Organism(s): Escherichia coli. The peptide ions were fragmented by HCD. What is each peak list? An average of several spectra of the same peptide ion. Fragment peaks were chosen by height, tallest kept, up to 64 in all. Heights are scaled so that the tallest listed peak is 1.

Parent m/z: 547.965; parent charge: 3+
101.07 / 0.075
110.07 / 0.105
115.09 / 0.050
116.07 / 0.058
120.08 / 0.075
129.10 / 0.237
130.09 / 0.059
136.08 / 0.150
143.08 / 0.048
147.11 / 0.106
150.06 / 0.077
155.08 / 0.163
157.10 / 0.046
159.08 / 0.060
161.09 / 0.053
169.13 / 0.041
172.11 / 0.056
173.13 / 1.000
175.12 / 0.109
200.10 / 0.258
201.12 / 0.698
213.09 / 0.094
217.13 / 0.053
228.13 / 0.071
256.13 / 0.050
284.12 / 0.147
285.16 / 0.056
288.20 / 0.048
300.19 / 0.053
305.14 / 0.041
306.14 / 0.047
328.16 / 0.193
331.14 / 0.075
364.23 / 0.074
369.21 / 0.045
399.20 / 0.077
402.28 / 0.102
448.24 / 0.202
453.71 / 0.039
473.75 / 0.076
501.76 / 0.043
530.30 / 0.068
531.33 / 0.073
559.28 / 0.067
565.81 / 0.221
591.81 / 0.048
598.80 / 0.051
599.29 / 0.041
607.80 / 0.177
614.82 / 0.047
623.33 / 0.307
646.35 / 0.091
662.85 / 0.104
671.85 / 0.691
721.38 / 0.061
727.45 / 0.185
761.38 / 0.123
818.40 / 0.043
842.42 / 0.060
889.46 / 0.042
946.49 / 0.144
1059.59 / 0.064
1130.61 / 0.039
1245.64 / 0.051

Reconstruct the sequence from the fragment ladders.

With a charge of 3+, the precursor at m/z 547.965 amounts to 1640.873 Da as a neutral molecule.

Reading the y ions from the C-terminus, with water plus a proton (19.018) as the start:
y1 147.11: +128.09 = K
y3 402.28: +255.17 = a gap that may be R + V (this step gives no order)
y4 531.33: +129.05 = E
y5 646.35: +115.02 = D
y6 761.38: +115.03 = D
y7 889.46: +128.08 = K
y8 946.49: +57.03 = G
y9 1059.59: +113.10 = L/I
y10 1130.61: +71.02 = A
y11 1245.64: +115.03 = a gap consistent with D
Spacing between the final y ion and MH+: 396.24 = an open gap

The b series goes from the N-terminus, and its starting value is a proton (1.007):
b2 201.12: +200.11 = a gap that may be L/I + S, or T + V (this step gives no order)
b3 300.19: +99.07 = V

Between the cleavages of b 300.19 and y 1245.64, by the precursor mass: 97.06 = P

Result: [200.11]VP[115.03]ALGKDDE[255.17]K, incomplete where a mass is shown. Leu and Ile weigh the same, so both are written L.

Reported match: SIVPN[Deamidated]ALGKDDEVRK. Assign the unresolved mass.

SI accounts for the 200.11 gap (calc. 200.116).
N[Deamidated] accounts for the 115.03 gap (calc. 115.027).
VR accounts for the 255.17 gap (calc. 255.170).
Whole peptide: calculated 1640.873 Da, measured 1640.873.

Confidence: confident
Marked peaks: {"y1-H2O": 129.10, "y1-NH3": 130.09, "y1": 147.11, "a2": 173.13, "b2": 201.12, "internal PN[Deamidated]": 213.09, "internal PN[Deamidated]A": 284.12, "b3": 300.19, "y3": 402.28, "y12+++": 448.24, "y8++": 473.75, "y9++": 530.30, "y4": 531.33, "y10++": 565.81, "y11-NH3++": 614.82, "y11++": 623.33, "y5": 646.35, "y12-H2O++": 662.85, "y12++": 671.85, "y13++": 721.38, "y6": 761.38, "y7": 889.46, "y8": 946.49, "y9": 1059.59, "y10": 1130.61, "y11": 1245.64}